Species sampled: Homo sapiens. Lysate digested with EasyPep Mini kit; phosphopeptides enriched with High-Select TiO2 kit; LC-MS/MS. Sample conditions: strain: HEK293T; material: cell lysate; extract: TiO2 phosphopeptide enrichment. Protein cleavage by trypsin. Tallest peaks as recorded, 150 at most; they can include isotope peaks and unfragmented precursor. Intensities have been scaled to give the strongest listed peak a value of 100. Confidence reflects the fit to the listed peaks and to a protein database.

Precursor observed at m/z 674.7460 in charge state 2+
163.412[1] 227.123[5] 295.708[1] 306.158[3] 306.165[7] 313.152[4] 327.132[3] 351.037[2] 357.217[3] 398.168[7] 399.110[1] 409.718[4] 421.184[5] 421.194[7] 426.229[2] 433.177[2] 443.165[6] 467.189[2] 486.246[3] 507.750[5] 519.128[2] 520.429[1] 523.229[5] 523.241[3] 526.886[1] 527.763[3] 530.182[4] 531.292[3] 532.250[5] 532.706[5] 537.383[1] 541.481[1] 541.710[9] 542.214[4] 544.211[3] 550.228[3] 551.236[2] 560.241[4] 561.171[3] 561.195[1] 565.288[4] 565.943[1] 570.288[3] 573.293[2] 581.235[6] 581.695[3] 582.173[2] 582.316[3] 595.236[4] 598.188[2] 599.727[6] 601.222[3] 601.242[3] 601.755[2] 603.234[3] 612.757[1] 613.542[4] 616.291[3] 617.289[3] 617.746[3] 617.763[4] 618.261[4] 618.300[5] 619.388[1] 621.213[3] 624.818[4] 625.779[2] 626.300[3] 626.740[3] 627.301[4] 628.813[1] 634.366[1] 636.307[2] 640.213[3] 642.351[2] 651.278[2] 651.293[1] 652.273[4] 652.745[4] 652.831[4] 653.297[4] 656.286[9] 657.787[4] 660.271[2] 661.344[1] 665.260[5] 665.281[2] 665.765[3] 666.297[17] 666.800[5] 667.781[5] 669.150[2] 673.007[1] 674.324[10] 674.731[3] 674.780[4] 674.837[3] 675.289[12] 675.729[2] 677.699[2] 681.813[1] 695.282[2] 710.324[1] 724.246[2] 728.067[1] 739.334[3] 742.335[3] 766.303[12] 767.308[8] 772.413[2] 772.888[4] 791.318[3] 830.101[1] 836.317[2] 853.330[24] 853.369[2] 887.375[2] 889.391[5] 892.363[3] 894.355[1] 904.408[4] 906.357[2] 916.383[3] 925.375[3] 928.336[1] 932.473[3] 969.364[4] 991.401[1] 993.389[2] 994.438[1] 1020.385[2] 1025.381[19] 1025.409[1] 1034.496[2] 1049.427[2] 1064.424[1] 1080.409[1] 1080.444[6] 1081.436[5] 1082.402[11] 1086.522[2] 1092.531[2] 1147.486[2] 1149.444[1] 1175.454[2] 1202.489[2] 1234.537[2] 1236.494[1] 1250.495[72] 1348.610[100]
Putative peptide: S[Phospho]VGGDSDTEDMR (prob. 99%)
PTMs: phosphorylation on S1; Calculated mass: 1347.4650 Da; Precursor mass error: +9.2 ppm; Share of listed intensity explained: 17%; Source protein: Protein TASOR (TASOR, Q9UK61); Protein positions: 694-705; Precursor neutral mass: 1347.477 Da; Order taken from the database: S1-V2, G4-D5, M11-R12
Peak assignments: 853.330 y7, 1025.381 y9, 766.303 y6, 1082.402 y10, 541.710 y10++, 767.308 y6 iso1, 398.168 b5-H3PO4, 532.706 y10-H2O++, 421.184 y3, 542.214 y10++ iso1, 306.158 y2, 550.228 y4, 651.278 y5, 836.317 y7-NH3